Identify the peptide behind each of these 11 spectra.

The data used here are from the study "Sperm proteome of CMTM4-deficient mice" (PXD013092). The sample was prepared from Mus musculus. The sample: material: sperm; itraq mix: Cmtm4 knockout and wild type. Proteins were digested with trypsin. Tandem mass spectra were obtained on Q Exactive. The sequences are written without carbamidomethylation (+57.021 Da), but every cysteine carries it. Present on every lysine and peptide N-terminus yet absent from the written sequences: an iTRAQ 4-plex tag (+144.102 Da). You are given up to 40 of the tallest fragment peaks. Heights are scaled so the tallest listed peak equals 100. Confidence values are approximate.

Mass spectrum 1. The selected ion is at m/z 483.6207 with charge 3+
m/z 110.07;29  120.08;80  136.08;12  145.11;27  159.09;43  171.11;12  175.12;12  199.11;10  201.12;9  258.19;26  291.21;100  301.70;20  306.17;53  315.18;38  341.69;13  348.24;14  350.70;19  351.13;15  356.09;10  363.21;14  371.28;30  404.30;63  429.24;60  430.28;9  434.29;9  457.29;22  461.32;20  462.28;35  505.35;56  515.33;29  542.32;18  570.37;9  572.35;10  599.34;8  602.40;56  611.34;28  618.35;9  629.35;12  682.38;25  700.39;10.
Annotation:
291.21 y1 +K
404.30 y2 +L
505.35 y3 +T
602.40 y4 +P
301.70 y4^2+
429.24 b2 +FH
542.32 b3 +I
629.35 b4 +S
315.18 b4^2+
700.39 b5 +A
350.70 b5^2+
611.34 b4-H2O
306.17 b4-H2O^2+
682.38 b5-H2O
341.69 b5-H2O^2+
171.11 int(PT-CO)
199.11 int(PT)
201.12 int(IS)
110.07 immonium H
120.08 immonium F
145.11 tag ion
Proposed peptide: FHISAFPTLK 99%
Modified residues: only the fixed ones | Chemical formula: C65[13C]6H109N15[15N]2O15 | Precursor mass error: -2.0 ppm | Intensity explained: 69% | From protein: Protein disulfide-isomerase A5 (Pdia5, Q921X9)

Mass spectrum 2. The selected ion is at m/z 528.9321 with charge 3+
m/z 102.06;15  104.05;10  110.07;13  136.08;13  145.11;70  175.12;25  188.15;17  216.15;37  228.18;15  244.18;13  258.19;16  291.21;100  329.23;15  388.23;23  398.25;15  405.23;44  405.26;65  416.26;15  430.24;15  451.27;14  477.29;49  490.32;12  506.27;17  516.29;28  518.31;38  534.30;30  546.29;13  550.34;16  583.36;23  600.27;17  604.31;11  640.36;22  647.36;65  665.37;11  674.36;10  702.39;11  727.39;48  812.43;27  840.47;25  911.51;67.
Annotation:
291.21 y1 +K
405.26 y2 +N
534.30 y3 +E
258.19 b1 +L
405.23 b2 +M(ox)
518.31 b3 +I
647.36 b4 +E
388.23 y2-NH3
516.29 y3-H2O
674.36 y5-H2O
583.36 b4-CH4SO
490.32 a3
102.06 immonium E
104.05 immonium M
145.11 tag ion
Proposed peptide: LM(ox)IEMDGTENK 99%
Modified residues: oxidation on M2 | Chemical formula: C60[13C]6H113N15[15N]2O23S2 | Precursor mass error: -2.1 ppm | Intensity explained: 51%

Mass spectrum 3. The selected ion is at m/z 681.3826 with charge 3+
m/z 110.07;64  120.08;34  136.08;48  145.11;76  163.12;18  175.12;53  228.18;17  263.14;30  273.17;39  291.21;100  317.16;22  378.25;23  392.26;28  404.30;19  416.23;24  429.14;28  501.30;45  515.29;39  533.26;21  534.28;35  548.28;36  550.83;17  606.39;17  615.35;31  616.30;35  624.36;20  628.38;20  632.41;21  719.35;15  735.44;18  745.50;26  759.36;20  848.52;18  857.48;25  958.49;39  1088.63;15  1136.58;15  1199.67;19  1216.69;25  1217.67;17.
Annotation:
291.21 y1 +K
392.26 y2 +T
606.39 y4 +TL
735.44 y5 +E
848.52 y6 +I
1199.67 y9 +DHV
317.16 b2 +GD
416.23 b3 +V
515.29 b4 +V
628.38 b5 +L
958.49 b8 +QSD
548.28 b9^2+ +H
110.07 immonium H
145.11 tag ion
Proposed peptide: GDVVLQSDHVIETLTK 99%
Modified residues: only the fixed ones | Chemical formula: C84[13C]6H152N22[15N]2O29 | Precursor mass error: -1.9 ppm | Intensity explained: 43% | From protein: Unconventional myosin-Ic (Myo1c, Q9WTI7)

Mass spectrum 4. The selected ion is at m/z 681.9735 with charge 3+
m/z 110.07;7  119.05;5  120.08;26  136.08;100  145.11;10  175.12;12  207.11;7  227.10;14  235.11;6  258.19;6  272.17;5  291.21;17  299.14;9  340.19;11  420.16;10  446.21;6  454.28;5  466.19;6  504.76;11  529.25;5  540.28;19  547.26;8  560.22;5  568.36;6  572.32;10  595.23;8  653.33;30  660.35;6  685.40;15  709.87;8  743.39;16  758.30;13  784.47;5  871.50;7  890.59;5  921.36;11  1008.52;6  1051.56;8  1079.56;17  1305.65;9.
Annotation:
175.12 y1 +R
466.19 y3 +MC
595.23 y4 +E
758.30 y5 +Y
921.36 y6 +Y
446.21 b2 +WD
547.26 b3 +T
660.35 b4 +L
560.22 y8-NH3^2+
529.25 b3-H2O
743.39 b5-H2O
207.11 int(FS-CO)
235.11 int(FS)
120.08 immonium F
136.08 immonium Y
145.11 tag ion
Proposed peptide: WDTLTFSQYYEMCR 99%
Modified residues: only the fixed ones | Chemical formula: C89[13C]3H130N21[15N]O27S2 | Precursor mass error: -0.1 ppm | Intensity explained: 50% | From protein: Long-chain-fatty-acid--CoA ligase ACSBG2 (Acsbg2, Q2XU92)

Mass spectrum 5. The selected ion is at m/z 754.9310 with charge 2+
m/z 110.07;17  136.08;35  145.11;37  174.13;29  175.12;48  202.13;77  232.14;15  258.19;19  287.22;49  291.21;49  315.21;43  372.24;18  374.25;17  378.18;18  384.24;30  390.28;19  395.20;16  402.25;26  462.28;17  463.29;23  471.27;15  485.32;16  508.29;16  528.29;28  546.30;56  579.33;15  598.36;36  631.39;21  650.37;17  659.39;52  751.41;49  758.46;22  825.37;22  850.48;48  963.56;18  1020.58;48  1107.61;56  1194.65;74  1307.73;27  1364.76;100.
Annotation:
175.12 y1 +R
232.14 y2 +G
395.20 y3 +Y
508.29 y4 +L
579.33 y5 +A
650.37 y6 +A
751.41 y7 +T
850.48 y8 +V
963.56 y9 +L
1020.58 y10 +G
1107.61 y11 +S
1194.65 y12 +S
1307.73 y13 +L
202.13 b1 +G
315.21 b2 +L
402.25 b3 +S
546.30 b5 +SG
659.39 b6 +L
758.46 b7 +V
378.18 y3-NH3
384.24 b3-H2O
471.27 b4-H2O
528.29 b5-H2O
174.13 a1
287.22 a2
374.25 a3
631.39 a6
136.08 immonium Y
145.11 tag ion
Proposed peptide: GLSSGLVTAALYGR 99%
Modified residues: only the fixed ones | Chemical formula: C64[13C]3H113N18[15N]O20 | Precursor mass error: -0.4 ppm | Intensity explained: 75% | From protein: Biotinidase (Btd, Q8CIF4)

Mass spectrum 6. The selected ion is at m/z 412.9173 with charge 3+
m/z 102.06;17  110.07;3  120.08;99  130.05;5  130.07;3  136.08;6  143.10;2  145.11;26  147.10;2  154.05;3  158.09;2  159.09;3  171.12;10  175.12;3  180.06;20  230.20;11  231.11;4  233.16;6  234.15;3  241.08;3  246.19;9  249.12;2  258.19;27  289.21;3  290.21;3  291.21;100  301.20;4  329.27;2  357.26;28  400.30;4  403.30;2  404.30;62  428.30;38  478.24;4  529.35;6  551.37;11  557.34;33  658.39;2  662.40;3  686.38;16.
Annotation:
291.21 y1 +K
404.30 y2 +L
551.37 y3 +F
258.19 b1 +I
357.26 b2 +V
428.30 b3 +A
557.34 b4 +E
686.38 b5 +E
662.40 y4-H2O
230.20 a1
329.27 a2
400.30 a3
529.35 a4
658.39 a5
102.06 immonium E
120.08 immonium F
145.11 tag ion
Proposed peptide: IVAEEFLK 99%
Modified residues: only the fixed ones | Chemical formula: C53[13C]6H97N11[15N]2O15 | Precursor mass error: -5.5 ppm | Intensity explained: 82% | From protein: Actin-related protein 2/3 complex subunit 4 (Arpc4, P59999)

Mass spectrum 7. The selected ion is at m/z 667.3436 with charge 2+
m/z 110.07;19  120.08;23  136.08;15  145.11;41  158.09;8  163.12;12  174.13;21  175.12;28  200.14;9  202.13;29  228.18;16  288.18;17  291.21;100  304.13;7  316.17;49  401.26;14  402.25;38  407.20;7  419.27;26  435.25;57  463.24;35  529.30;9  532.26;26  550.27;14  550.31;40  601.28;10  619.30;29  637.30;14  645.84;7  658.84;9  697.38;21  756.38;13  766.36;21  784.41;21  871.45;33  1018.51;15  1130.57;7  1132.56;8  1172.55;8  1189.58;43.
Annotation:
291.21 y1 +K
419.27 y2 +Q
550.31 y3 +M
697.38 y4 +F
784.41 y5 +S
871.45 y6 +S
1018.51 y7 +F
1132.56 y8 +N
202.13 b1 +G
316.17 b2 +N
463.24 b3 +F
550.27 b4 +S
637.30 b5 +S
401.26 y2-H2O
402.25 y2-NH3
532.26 b4-H2O
619.30 b5-H2O
766.36 b6-H2O
174.13 a1
288.18 a2
435.25 a3
658.84 parent-NH3^2+
120.08 immonium F
145.11 tag ion
Proposed peptide: GNFSSFMQK 99%
Modified residues: only the fixed ones | Chemical formula: C54[13C]6H92N14[15N]2O16S | Precursor mass error: -1.0 ppm | Intensity explained: 76% | From protein: Glutamine--fructose-6-phosphate aminotransferase [isomerizing] 1 (Gfpt1, P47856)

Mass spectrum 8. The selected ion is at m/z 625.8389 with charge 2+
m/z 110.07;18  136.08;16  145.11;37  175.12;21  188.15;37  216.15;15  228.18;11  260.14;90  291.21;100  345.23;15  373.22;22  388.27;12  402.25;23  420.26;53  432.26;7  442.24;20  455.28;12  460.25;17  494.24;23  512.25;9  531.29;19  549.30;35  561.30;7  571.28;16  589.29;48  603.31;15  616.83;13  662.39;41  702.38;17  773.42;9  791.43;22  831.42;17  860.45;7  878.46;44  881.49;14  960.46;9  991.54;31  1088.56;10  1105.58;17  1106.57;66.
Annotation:
291.21 y1 +K
420.26 y2 +E
549.30 y3 +E
662.39 y4 +L
791.43 y5 +E
878.46 y6 +S
991.54 y7 +L
260.14 b1 +D
373.22 b2 +L
460.25 b3 +S
589.29 b4 +E
702.38 b5 +L
831.42 b6 +E
960.46 b7 +E
402.25 y2-H2O
531.29 y3-H2O
773.42 y5-H2O
860.45 y6-H2O
442.24 b3-H2O
571.28 b4-H2O
345.23 a2
432.26 a3
561.30 a4
616.83 parent-H2O^2+
145.11 tag ion
Proposed peptide: DLSELEEK 99%
Modified residues: only the fixed ones | Chemical formula: C48[13C]6H91N11[15N]2O20 | Precursor mass error: -1.0 ppm | Intensity explained: 71% | From protein: Leucine carboxyl methyltransferase 1 (Lcmt1, A2RTH5)

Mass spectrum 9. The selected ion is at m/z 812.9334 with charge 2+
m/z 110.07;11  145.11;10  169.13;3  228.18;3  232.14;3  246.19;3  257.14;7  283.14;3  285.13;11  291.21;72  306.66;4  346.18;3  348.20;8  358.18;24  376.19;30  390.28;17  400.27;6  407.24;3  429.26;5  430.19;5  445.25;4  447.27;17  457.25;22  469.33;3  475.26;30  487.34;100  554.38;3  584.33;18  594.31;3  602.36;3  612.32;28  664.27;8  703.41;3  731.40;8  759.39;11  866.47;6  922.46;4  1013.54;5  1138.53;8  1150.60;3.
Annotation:
291.21 y1 +K
390.28 y2 +V
487.34 y3 +P
602.36 y4 +D
703.41 y5 +T
866.47 y6 +Y
1013.54 y7 +F
1150.60 y8 +H
232.14 b1 +S
376.19 b3 +GS
475.26 b4 +V
612.32 b5 +H
759.39 b6 +F
922.46 b7 +Y
1138.53 b9 +TD
469.33 y3-H2O
358.18 b3-H2O
457.25 b4-H2O
594.31 b5-H2O
348.20 a3
447.27 a4
584.33 a5
731.40 a6
257.14 int(HF-CO)
285.13 int(HF)
110.07 immonium H
145.11 tag ion
Proposed peptide: SGSVHFYTDPVK 99%
Modified residues: only the fixed ones | Chemical formula: C69[13C]6H113N17[15N]2O21 | Precursor mass error: +1.4 ppm | Intensity explained: 90%

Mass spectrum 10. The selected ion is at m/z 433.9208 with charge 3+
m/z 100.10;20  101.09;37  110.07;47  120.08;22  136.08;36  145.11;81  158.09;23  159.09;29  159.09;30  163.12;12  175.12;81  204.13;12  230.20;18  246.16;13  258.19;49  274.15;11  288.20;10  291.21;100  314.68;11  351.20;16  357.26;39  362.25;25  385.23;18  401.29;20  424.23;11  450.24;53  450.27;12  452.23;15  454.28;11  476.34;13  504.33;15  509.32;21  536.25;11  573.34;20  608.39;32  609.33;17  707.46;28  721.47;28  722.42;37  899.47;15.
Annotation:
175.12 y1 +R
288.20 y2 +L
401.29 y3 +L
573.34 y5 +GD
246.16 b1 +T
314.68 b4^2+ +RPE
899.47 b7 +VGD
450.24 b7^2+
158.09 y1-NH3
385.23 b2-NH3
145.11 tag ion
Proposed peptide: TRPEVGDLLR 99%
Modified residues: only the fixed ones | Chemical formula: C53[13C]3H98N17[15N]O17 | Precursor mass error: -1.7 ppm | Intensity explained: 31% | From protein: Chaperone Ric-8A (Ric8a, Q3TIR3)

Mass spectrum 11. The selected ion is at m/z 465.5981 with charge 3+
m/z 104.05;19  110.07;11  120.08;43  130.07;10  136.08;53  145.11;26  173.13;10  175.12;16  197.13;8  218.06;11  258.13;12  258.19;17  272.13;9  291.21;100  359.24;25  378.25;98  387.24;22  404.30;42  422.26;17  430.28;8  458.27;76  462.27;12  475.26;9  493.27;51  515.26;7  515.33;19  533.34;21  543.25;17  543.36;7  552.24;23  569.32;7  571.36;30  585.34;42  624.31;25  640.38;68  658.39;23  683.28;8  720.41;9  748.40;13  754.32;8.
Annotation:
291.21 y1 +K
378.25 y2 +S
493.27 y3 +D
624.31 y4 +M
258.19 b1 +L
387.24 b2 +E
458.27 b3 +A
571.36 b4 +I
658.39 b5 +S
475.26 y3-H2O
640.38 b5-H2O
359.24 a2
430.28 a3
543.36 a4
104.05 immonium M
145.11 tag ion
Proposed peptide: LEAISIMDSK 99%
Modified residues: only the fixed ones | Chemical formula: C55[13C]6H107N13[15N]2O19S | Precursor mass error: -0.4 ppm | Intensity explained: 58% | From protein: Valine--tRNA ligase (Vars1, Q9Z1Q9)